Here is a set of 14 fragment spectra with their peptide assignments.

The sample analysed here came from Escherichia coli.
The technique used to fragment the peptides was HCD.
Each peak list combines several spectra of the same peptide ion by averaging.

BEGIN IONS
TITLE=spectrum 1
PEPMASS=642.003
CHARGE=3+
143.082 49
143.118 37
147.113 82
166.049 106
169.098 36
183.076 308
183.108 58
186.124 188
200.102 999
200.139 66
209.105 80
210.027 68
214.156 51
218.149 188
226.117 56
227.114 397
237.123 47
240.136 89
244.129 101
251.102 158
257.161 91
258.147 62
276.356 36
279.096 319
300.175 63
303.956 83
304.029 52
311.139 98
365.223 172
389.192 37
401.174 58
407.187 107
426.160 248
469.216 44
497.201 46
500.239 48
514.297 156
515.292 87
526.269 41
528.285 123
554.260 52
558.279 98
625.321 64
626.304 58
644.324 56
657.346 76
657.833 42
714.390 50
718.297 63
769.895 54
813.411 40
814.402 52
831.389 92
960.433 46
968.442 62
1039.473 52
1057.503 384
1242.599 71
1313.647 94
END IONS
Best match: AQVAQIAGKPSSEVSMIHA (0.99)
Organism: Escherichia coli
Fragment matches: 183.08 -> b(2)-NH3 | 200.10 -> b(2) | 209.11 -> y(2)-H2O | 227.11 -> y(2) | 257.16 -> internal AGK | 469.22 -> internal SMIH | 500.24 -> internal PSSEV | 558.28 -> y(5) | 625.32 -> b(13)-H2O++ | 657.35 -> y(6) | 813.41 -> y(16)++ | 960.43 -> y(9) | 1039.47 -> y(10)-H2O | 1057.50 -> y(10) | 1242.60 -> y(12) | 1313.65 -> y(13)

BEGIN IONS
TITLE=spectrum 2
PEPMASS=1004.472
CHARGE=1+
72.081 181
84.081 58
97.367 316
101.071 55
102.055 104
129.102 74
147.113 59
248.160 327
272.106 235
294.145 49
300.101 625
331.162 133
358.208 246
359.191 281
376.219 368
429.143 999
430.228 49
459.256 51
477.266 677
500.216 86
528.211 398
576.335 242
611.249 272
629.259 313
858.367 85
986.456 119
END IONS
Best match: C(pyrocam)GVEVTQTK (0.99)
Organism: Escherichia coli
Fragment matches: 72.08 -> immonium V | 84.08 -> immonium K-NH3 | 101.07 -> immonium Q | 102.06 -> immonium E | 129.10 -> y(1)-H2O | 147.11 -> y(1) | 248.16 -> y(2) | 272.11 -> a(3) | 300.10 -> b(3) | 331.16 -> internal TQT | 358.21 -> y(3)-H2O | 376.22 -> y(3) | 429.14 -> b(4) | 430.23 -> internal VTQT | 459.26 -> y(4)-H2O | 477.27 -> y(4) | 500.22 -> a(5) | 528.21 -> b(5) | 576.34 -> y(5) | 611.25 -> b(6)-H2O | 629.26 -> b(6) | 858.37 -> b(8) | 986.46 -> precursor-H2O

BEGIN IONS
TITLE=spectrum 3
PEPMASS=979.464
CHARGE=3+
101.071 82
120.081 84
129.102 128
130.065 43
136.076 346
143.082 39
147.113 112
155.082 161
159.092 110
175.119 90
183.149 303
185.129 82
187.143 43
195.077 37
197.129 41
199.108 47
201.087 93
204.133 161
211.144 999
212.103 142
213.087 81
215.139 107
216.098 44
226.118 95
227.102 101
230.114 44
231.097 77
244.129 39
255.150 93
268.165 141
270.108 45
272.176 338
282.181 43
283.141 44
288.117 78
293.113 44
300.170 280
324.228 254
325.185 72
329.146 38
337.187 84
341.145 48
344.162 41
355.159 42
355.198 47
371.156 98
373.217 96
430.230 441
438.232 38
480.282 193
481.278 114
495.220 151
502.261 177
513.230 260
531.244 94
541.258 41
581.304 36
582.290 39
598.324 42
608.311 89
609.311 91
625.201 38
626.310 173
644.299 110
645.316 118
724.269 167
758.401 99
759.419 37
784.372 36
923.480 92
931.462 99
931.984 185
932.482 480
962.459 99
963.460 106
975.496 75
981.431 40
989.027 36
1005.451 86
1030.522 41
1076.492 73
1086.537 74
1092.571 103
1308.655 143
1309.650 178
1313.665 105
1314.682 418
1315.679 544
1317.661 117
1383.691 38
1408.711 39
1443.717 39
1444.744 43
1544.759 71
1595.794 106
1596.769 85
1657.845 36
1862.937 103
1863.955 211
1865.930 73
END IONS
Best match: C(cam)PDHDVPLAAQTVSQMVDN(deam)VLSQPEGK (0.85)
Organism: Escherichia coli
Fragment matches: 101.07 -> immonium Q | 129.10 -> y(1)-H2O | 147.11 -> y(1) | 204.13 -> y(2) | 430.23 -> y(4) | 541.26 -> y(5)-NH3 | 625.20 -> b(5) | 644.30 -> b(12)-H2O++ | 645.32 -> y(6) | 724.27 -> b(6) | 758.40 -> y(7) | 1005.45 -> b(9) | 1076.49 -> b(10)

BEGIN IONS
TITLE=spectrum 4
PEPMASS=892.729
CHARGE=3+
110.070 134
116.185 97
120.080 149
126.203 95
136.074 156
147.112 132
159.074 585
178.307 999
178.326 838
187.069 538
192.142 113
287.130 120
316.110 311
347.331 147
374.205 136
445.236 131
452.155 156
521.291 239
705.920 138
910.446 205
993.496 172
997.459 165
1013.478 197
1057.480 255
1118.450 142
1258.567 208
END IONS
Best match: DAEYDLVHEM(ox)EASLM(ox)ELM(ox)SSSLK (0.90)
Organism: Escherichia coli
Fragment matches: 110.07 -> immonium H | 136.07 -> immonium Y | 147.11 -> y(1) | 159.07 -> a(2) | 187.07 -> b(2) | 316.11 -> b(3) | 521.29 -> y(5) | 910.45 -> y(8) | 993.50 -> y(9)-CH4SO | 1057.48 -> y(9)

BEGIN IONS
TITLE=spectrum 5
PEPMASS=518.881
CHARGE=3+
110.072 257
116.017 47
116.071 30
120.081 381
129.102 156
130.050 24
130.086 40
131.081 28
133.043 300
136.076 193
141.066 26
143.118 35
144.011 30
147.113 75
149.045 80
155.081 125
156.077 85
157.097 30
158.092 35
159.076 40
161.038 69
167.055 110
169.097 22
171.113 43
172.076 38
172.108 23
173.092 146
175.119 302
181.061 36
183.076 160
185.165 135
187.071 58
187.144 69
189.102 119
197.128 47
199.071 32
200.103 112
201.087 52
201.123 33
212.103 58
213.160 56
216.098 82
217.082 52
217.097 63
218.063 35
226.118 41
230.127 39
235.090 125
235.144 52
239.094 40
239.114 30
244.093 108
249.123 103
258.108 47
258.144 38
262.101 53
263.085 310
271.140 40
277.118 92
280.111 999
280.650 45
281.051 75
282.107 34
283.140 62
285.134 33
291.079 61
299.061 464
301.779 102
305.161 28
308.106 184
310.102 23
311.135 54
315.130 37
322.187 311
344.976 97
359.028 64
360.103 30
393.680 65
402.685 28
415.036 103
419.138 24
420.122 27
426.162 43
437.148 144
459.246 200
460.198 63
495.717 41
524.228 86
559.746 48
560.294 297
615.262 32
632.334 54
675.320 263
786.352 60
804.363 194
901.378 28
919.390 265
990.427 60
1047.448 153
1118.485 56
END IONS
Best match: C(cam)FEAGADEDTHFR (0.99)
Organism: Escherichia coli
Fragment matches: 110.07 -> immonium H | 120.08 -> immonium F | 133.04 -> a(1) | 158.09 -> y(1)-NH3 | 159.08 -> internal AD-CO | 173.09 -> internal EA-CO | 175.12 -> y(1) | 183.08 -> internal EA-H2O | 187.07 -> internal AD | 199.07 -> internal DT-H2O | 200.10 -> internal AGA | 201.09 -> internal EA | 217.08 -> internal DT | 230.13 -> y(3)++ | 239.11 -> internal TH | 244.09 -> internal GAD | 249.12 -> internal FE-CO | 258.11 -> internal EAG | 277.12 -> internal FE | 280.11 -> a(2) | 280.65 -> y(4)++ | 285.13 -> internal HF | 305.16 -> y(2)-NH3 | 308.11 -> b(2) | 315.13 -> internal AGAD | 322.19 -> y(2) | 360.10 -> internal DED | 393.68 -> y(6)-H2O++ | 402.69 -> y(6)++ | 419.14 -> b(3)-H2O | 437.15 -> b(3) | 459.25 -> y(3) | 460.20 -> y(7)++ | 495.72 -> y(8)++ | 524.23 -> y(9)++ | 559.75 -> y(10)++ | 560.29 -> y(4) | 615.26 -> y(11)-H2O++ | 675.32 -> y(5) | 786.35 -> y(6)-H2O | 804.36 -> y(6) | 901.38 -> y(7)-H2O | 919.39 -> y(7) | 990.43 -> y(8) | 1047.45 -> y(9) | 1118.49 -> y(10)

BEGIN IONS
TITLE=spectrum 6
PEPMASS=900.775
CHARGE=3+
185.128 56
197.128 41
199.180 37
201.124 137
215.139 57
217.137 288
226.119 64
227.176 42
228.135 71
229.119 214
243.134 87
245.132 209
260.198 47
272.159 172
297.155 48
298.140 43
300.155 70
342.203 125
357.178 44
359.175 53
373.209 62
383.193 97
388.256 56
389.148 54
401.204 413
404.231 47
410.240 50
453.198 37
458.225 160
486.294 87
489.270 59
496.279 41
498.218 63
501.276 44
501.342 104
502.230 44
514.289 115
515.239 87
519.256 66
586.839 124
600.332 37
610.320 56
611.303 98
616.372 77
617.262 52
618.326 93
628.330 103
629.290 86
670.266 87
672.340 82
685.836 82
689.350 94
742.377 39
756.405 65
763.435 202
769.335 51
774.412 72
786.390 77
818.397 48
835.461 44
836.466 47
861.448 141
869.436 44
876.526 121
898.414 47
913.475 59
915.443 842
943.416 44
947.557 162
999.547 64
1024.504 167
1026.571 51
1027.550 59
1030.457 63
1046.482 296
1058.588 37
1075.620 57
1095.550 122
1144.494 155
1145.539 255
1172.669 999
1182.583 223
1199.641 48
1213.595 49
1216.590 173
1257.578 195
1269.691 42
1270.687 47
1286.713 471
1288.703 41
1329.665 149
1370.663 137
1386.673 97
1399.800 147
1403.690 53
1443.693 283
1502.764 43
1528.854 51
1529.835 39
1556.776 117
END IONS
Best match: DLLC(cam)DPQ(deam)TSGGLLLAVMPEAENEVK (0.99)
Organism: Escherichia coli
Fragment matches: 201.12 -> a(2) | 228.14 -> internal GGL | 229.12 -> b(2) | 245.13 -> y(4)++ | 298.14 -> internal PEA | 342.20 -> b(3) | 389.15 -> internal LC(cam)D | 458.23 -> y(8)++ | 489.27 -> y(4) | 502.23 -> b(4) | 515.24 -> y(9)-NH3++ | 617.26 -> b(5) | 670.27 -> internal PEAENE | 689.35 -> y(6) | 818.40 -> y(7) | 835.46 -> y(16)++ | 898.41 -> y(8)-NH3 | 915.44 -> y(8) | 1046.48 -> y(9) | 1145.54 -> y(10) | 1216.59 -> y(11) | 1329.67 -> y(12)

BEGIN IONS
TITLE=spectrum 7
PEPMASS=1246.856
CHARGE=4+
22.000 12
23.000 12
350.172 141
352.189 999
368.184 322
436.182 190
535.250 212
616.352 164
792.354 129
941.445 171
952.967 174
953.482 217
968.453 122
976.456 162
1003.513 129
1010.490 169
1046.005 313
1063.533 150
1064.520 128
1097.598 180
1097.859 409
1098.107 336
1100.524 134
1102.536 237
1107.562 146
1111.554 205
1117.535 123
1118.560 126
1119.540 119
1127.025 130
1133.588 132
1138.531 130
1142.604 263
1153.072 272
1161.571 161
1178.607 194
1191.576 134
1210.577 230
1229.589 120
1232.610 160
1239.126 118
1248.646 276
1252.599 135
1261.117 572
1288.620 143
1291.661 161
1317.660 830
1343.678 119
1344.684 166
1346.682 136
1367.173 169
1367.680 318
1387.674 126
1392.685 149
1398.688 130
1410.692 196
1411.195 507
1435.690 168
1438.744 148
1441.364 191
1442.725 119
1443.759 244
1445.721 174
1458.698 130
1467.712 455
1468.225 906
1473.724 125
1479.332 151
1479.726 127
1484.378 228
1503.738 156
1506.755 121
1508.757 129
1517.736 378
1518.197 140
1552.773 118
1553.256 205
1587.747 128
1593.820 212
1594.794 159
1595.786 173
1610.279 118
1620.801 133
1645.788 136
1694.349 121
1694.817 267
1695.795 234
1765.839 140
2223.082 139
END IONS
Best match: ASYNVEGAFQASNKNIADAVNSVLTDTIADMSQDTSIHEFIKQNAR (0.90)
Organism: Escherichia coli
Fragment matches: 436.18 -> b(4) | 535.25 -> b(5) | 616.35 -> y(5) | 792.35 -> b(8) | 952.97 -> y(16)++ | 953.48 -> y(16)++ isotope | 976.46 -> b(19)++ | 1010.49 -> y(17)++ | 1046.01 -> y(18)++ | 1102.54 -> y(19)++ | 1117.54 -> b(22)-H2O++ | 1138.53 -> b(11) | 1142.60 -> y(9) | 1153.07 -> y(20)++ | 1210.58 -> y(21)++ | 1232.61 -> b(24)++ | 1252.60 -> y(22)-NH3++ | 1261.12 -> y(22)++ | 1317.66 -> y(23)++ | 1367.17 -> y(24)++ | 1367.68 -> y(24)++ isotope | 1410.69 -> y(25)++ | 1411.20 -> y(25)++ isotope | 1443.76 -> y(12) | 1458.70 -> y(26)-H2O++ | 1467.71 -> b(14) | 1508.76 -> y(27)-NH3++ | 1552.77 -> y(28)++ | 1553.26 -> y(28)++ isotope | 1610.28 -> y(29)++ | 1645.79 -> y(30)++ | 1694.82 -> b(16) | 1695.80 -> b(16) isotope | 1765.84 -> b(17)

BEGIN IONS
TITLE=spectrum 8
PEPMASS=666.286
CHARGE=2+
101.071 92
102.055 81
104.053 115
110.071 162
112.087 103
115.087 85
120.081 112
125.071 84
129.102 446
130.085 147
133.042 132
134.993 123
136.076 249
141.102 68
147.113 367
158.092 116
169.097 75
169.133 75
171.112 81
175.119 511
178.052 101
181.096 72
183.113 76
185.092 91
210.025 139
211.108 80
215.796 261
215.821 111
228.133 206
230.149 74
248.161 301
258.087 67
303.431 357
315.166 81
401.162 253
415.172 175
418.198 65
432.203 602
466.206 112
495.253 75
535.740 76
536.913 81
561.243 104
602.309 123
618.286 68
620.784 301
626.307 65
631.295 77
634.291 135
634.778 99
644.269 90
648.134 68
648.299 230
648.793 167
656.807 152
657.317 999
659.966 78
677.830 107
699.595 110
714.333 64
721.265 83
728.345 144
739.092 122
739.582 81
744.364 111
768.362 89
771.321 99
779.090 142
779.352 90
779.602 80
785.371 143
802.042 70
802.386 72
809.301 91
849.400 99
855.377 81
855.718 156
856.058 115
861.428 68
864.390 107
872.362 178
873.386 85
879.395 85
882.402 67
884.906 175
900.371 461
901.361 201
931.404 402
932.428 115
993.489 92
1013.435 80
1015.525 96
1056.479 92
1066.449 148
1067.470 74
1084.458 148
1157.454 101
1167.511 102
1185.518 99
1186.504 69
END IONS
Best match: C(pyrocam)TRPIC(cam)EPC(cam)R (0.99)
Fragment matches: 102.06 -> immonium E | 112.09 -> immonium R-NH3 | 133.04 -> immonium C(cam) | 158.09 -> y(1)-NH3 | 175.12 -> y(1) | 401.16 -> b(3) | 415.17 -> y(3)-NH3 | 432.20 -> y(3) | 466.21 -> y(7)++ | 535.74 -> y(8)-NH3++ | 561.24 -> y(4) | 721.27 -> y(5) | 771.32 -> b(6) | 872.36 -> a(7) | 900.37 -> b(7) | 901.36 -> b(7) isotope | 931.40 -> y(7) | 1157.45 -> b(9)

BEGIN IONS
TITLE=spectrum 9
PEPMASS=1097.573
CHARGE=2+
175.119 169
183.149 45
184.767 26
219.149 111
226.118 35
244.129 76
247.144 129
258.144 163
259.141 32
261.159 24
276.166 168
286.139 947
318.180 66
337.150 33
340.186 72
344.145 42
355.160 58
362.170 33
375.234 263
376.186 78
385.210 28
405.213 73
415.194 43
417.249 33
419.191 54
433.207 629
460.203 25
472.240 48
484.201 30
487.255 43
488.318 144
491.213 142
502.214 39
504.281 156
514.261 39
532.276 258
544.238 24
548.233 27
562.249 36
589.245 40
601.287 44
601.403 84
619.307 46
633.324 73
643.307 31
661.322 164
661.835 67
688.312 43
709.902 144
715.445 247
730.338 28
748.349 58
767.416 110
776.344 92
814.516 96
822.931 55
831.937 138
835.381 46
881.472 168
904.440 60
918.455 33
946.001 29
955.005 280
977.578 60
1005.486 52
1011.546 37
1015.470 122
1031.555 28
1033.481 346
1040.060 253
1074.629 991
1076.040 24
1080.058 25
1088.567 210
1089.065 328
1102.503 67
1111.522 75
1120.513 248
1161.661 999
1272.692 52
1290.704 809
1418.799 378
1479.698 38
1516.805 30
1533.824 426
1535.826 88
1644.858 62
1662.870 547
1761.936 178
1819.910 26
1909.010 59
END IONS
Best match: DGIFVEDKESPYVNLIVTR (0.99)
Organism: Escherichia coli
Fragment matches: 175.12 -> y(1) | 219.15 -> internal FV-CO | 244.13 -> internal DK | 247.14 -> internal FV | 258.14 -> a(3) | 259.14 -> y(2)-NH3 | 261.16 -> internal IF | 276.17 -> y(2) | 286.14 -> b(3) | 318.18 -> internal GIF | 344.15 -> internal VED | 375.23 -> y(3) | 376.19 -> internal FVE | 405.21 -> a(4) | 415.19 -> b(4)-H2O | 417.25 -> internal GIFV | 433.21 -> b(4) | 460.20 -> internal DKES | 472.24 -> internal VEDK | 488.32 -> y(4) | 491.21 -> internal FVED | 502.21 -> internal EDKE | 504.28 -> a(5) | 514.26 -> b(5)-H2O | 532.28 -> b(5) | 601.40 -> y(5) | 633.32 -> a(6) | 643.31 -> b(6)-H2O | 661.32 -> b(6) | 709.90 -> y(12)++ | 715.45 -> y(6) | 748.35 -> a(7) | 767.42 -> y(13)++ | 776.34 -> b(7) | 814.52 -> y(7) | 822.93 -> y(14)-H2O++ | 831.94 -> y(14)++ | 881.47 -> y(15)++ | 904.44 -> b(8) | 946.00 -> y(16)-H2O++ | 955.01 -> y(16)++ | 977.58 -> y(8) | 1005.49 -> a(9) | 1011.55 -> y(17)++ | 1015.47 -> b(9)-H2O | 1033.48 -> b(9) | 1040.06 -> y(18)++ | 1074.63 -> y(9) | 1088.57 -> precursor-H2O++ | 1089.07 -> precursor-NH3++ | 1102.50 -> b(10)-H2O | 1120.51 -> b(10) | 1161.66 -> y(10) | 1272.69 -> y(11)-H2O | 1290.70 -> y(11) | 1418.80 -> y(12) | 1479.70 -> b(13) | 1516.81 -> y(13)-NH3 | 1533.82 -> y(13) | 1644.86 -> y(14)-H2O | 1662.87 -> y(14) | 1761.94 -> y(15) | 1819.91 -> b(16) | 1909.01 -> y(16)

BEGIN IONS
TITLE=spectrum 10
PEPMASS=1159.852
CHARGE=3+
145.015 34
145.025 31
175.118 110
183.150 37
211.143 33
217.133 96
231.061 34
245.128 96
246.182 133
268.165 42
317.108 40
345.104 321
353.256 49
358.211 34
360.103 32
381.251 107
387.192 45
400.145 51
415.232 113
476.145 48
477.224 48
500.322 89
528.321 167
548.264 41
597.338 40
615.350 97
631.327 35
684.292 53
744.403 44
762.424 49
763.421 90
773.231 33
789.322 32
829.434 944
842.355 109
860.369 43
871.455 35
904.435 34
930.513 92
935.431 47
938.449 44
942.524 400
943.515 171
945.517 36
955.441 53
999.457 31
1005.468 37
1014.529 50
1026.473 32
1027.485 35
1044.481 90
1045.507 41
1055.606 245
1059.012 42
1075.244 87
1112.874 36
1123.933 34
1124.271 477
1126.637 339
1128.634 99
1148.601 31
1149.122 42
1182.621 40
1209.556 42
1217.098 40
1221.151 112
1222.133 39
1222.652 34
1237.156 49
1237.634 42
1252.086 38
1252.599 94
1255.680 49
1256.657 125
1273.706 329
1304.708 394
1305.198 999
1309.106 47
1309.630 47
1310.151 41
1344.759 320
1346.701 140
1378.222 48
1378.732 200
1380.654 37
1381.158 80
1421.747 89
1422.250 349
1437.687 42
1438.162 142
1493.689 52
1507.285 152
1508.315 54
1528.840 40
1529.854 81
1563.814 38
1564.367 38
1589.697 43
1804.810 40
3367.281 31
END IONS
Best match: DDNMQDAANALMAELATIDQHGFSAEELDDVK (0.90)
Organism: Escherichia coli
Fragment matches: 231.06 -> b(2) | 246.18 -> y(2) | 317.11 -> a(3) | 345.10 -> b(3) | 476.15 -> b(4) | 773.23 -> b(7)-NH3 | 1005.47 -> y(9) | 1059.01 -> y(19)++ | 1209.56 -> y(11) | 1252.09 -> y(23)++ | 1252.60 -> y(23)++ isotope | 1309.11 -> y(24)++ | 1437.69 -> y(27)++ | 1589.70 -> y(14)

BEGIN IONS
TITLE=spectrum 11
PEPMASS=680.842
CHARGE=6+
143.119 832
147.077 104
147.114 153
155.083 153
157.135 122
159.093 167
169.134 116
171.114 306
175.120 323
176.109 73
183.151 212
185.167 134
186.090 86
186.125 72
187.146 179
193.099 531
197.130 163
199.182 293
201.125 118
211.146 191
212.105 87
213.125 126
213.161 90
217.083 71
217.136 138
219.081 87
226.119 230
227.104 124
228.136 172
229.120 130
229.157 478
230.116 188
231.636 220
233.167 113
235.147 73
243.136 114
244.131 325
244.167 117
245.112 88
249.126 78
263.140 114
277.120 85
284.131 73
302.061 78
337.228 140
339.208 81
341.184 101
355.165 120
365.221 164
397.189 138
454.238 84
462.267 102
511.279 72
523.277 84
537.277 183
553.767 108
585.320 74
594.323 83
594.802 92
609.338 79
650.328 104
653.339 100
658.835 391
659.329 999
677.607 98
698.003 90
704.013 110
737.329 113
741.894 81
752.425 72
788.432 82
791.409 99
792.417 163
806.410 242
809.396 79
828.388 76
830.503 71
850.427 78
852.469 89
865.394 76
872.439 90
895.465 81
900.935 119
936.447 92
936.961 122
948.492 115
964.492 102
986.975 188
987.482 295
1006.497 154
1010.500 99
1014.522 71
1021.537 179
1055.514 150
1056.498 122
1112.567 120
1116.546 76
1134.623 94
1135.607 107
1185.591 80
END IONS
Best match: AVGYEGN(deam)AHVTIAALIEFIHTATLLHDDVVDESDMRR (0.90)
Organism: Escherichia coli
Fragment matches: 143.12 -> a(2) | 171.11 -> b(2) | 175.12 -> y(1) | 193.10 -> y(4)+++ | 228.14 -> b(3) | 231.64 -> y(3)++ | 397.19 -> y(6)++ | 462.27 -> y(3) | 553.77 -> y(9)++ | 704.01 -> y(18)+++ | 737.33 -> y(12)++ | 791.41 -> b(16)++ | 850.43 -> y(14)++ | 900.94 -> y(15)++ | 936.45 -> y(16)++ | 936.96 -> y(16)++ isotope | 986.98 -> y(17)++ | 987.48 -> y(17)++ isotope | 1055.51 -> y(18)++ | 1185.59 -> y(20)++

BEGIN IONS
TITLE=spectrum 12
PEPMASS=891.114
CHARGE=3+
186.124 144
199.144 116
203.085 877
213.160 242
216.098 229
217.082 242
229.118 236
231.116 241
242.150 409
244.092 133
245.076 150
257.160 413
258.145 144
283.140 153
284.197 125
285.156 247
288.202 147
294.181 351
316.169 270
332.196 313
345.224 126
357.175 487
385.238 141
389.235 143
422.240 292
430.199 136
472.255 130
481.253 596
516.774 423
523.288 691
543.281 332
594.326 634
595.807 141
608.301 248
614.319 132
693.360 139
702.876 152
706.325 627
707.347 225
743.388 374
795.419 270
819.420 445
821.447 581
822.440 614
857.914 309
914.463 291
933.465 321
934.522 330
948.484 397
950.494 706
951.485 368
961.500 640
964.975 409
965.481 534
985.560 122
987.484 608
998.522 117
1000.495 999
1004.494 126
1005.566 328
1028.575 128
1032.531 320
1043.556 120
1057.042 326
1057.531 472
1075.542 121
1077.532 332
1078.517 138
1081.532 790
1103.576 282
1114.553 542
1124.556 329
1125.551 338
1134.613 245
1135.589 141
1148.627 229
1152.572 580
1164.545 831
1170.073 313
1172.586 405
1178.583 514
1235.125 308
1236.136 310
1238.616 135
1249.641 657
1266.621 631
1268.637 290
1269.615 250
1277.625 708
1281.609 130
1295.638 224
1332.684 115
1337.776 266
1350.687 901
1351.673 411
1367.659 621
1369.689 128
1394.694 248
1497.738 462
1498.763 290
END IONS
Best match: DEGKITVFAAASLTN(deam)AMQDIATQFK (0.99)
Organism: Escherichia coli
Fragment matches: 217.08 -> a(2) | 245.08 -> b(2) | 294.18 -> y(2) | 357.18 -> internal QDI | 422.24 -> y(3) | 430.20 -> b(4) | 472.26 -> b(9)-H2O++ | 481.25 -> b(9)++ | 516.77 -> b(10)++ | 523.29 -> y(4) | 543.28 -> b(5) | 594.33 -> y(5) | 595.81 -> b(12)++ | 702.88 -> b(14)++ | 743.39 -> b(7) | 822.44 -> y(7) | 933.47 -> y(8)-NH3 | 950.49 -> y(8) | 951.49 -> y(8) isotope | 961.50 -> b(9) | 964.98 -> y(18)++ | 965.48 -> y(18)++ isotope | 1032.53 -> b(10) | 1081.53 -> y(9) | 1103.58 -> b(11) | 1125.55 -> b(22)++ | 1152.57 -> y(10) | 1172.59 -> b(12)-H2O

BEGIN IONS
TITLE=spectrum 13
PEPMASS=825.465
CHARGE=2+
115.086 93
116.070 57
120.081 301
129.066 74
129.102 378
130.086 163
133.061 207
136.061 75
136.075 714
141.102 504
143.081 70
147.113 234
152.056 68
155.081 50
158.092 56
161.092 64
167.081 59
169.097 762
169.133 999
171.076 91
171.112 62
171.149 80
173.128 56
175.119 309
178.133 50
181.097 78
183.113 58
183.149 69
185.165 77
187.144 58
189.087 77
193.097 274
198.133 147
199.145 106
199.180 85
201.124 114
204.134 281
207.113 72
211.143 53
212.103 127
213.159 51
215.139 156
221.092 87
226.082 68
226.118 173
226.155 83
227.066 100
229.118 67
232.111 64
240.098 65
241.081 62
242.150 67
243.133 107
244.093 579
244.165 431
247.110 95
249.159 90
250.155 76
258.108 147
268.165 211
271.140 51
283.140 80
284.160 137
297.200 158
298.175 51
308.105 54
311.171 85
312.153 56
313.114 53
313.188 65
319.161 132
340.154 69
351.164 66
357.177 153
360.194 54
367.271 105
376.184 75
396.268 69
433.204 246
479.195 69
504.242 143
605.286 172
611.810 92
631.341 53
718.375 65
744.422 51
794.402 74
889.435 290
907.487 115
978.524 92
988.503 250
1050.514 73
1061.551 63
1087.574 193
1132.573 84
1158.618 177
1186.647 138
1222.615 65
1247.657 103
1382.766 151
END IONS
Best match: APVPVVVVGNLTAGGN(deam)GK (0.99)
Organism: Escherichia coli
Fragment matches: 129.10 -> y(1)-H2O | 130.09 -> y(1)-NH3 | 141.10 -> a(2) | 147.11 -> y(1) | 169.10 -> b(2) | 204.13 -> y(2) | 250.16 -> b(3)-H2O | 268.17 -> b(3) | 271.14 -> internal VGN | 319.16 -> y(3) | 376.18 -> y(4) | 433.20 -> y(5) | 504.24 -> y(6) | 605.29 -> y(7) | 718.38 -> y(8) | 889.44 -> y(10) | 988.50 -> y(11) | 1087.57 -> y(12) | 1186.65 -> y(13) | 1382.77 -> y(15)

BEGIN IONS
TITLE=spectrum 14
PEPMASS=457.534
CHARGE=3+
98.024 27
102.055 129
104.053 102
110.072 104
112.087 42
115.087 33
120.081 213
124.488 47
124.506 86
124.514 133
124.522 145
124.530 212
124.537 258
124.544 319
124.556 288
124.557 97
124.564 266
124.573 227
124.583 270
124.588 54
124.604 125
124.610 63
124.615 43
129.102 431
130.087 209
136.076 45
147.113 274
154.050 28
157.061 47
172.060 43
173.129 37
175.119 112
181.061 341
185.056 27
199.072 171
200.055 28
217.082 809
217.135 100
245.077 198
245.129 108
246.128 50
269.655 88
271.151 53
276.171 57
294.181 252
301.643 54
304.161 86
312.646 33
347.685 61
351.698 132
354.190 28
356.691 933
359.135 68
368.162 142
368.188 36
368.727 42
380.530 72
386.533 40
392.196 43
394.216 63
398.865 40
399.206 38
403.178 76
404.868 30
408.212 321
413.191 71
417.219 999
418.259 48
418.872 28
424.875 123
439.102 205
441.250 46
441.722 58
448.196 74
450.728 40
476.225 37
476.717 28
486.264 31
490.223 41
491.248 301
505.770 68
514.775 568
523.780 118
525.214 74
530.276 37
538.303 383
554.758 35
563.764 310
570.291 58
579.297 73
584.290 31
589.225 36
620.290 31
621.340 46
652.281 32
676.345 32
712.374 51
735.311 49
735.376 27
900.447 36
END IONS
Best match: DEGGRHT(ph)PFFK (0.99)
Fragment matches: 102.06 -> immonium E | 110.07 -> immonium H | 112.09 -> immonium R-NH3 | 120.08 -> immonium F | 129.10 -> y(1)-H2O | 130.09 -> y(1)-NH3 | 147.11 -> y(1) | 217.08 -> a(2) | 245.08 -> b(2) | 269.66 -> y(4)++ | 271.15 -> internal GGR | 276.17 -> y(2)-H2O | 294.18 -> y(2) | 368.16 -> b(7)-H3PO4++ | 392.20 -> internal PFF | 408.21 -> internal GGRH | 424.88 -> precursor-H3PO4+++ | 441.25 -> y(3) | 486.26 -> y(8)-H3PO4++ | 490.22 -> b(9)-H3PO4++ | 514.78 -> y(9)-H3PO4++ | 538.30 -> y(4) | 554.76 -> y(9)-H2O++ | 563.76 -> y(9)++ | 579.30 -> y(10)-H3PO4++ | 621.34 -> y(5)-H3PO4 | 652.28 -> b(6) | 735.31 -> b(7)-H3PO4